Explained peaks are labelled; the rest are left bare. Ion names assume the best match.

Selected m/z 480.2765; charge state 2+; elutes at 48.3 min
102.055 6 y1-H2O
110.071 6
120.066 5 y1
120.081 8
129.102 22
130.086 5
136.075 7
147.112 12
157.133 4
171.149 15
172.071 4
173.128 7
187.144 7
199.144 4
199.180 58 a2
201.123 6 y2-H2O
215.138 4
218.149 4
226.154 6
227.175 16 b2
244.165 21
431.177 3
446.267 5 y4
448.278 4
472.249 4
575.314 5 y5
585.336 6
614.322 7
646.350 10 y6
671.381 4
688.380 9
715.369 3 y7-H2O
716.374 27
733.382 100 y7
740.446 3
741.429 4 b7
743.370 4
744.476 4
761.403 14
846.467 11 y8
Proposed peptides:
1. LLSAERAVT (very strong, 99%)
Modified residues: none
Error: -6.6 ppm
Share of listed intensity explained: 51%
Cleavages seen: 7 of 8
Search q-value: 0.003
Termini: one end was not made by the enzyme

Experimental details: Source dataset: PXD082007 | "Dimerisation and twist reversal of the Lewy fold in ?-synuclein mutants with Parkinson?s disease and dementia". This one is from Homo sapiens. Digestion enzyme: trypsin. Fragmentation method: HCD.